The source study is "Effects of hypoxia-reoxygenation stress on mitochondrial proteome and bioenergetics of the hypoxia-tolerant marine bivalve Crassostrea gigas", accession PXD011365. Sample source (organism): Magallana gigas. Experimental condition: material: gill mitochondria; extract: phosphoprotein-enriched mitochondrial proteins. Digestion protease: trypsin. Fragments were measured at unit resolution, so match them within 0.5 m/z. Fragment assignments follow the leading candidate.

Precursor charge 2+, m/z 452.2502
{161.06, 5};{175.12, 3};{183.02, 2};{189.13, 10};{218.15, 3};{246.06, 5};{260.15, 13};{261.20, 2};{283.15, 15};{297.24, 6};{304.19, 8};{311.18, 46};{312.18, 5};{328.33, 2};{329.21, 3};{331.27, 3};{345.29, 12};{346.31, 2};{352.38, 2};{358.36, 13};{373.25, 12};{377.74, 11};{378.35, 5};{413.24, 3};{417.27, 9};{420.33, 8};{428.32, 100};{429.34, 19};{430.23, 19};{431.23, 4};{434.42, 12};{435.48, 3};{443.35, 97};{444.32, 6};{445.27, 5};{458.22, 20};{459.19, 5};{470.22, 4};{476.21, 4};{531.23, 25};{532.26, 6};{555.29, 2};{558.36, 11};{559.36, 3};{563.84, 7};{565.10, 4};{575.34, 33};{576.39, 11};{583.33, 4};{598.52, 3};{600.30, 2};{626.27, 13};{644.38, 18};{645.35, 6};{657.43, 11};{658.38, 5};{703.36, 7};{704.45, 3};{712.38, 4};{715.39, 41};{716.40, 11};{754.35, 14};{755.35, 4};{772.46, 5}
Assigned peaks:
ion	m/z
y2	260.15
y3	331.27
y4	428.32
y5	575.34
y7	703.36
b4	329.21
b5	476.21
b7	644.38
b8	772.46
y5-NH3	558.36
b2-H2O	183.02
b4-H2O	311.18
b5-H2O	458.22
b6-H2O	555.29
b7-H2O	626.27
b8-H2O	754.35
precursor-H2O 2+	443.35
y4 M+1	429.34
b5-H2O M+1	459.19
y5-NH3 M+1	559.36
y5 M+1	576.39
b7 M+1	645.35
y7 M+1	704.45
Assignment: EAGAFPAKI (0.99)
Formula: C42H66N10O12
Theoretical neutral mass: 902.4862 Da
Error: -0.4 ppm
Bonds covered: 6 of 8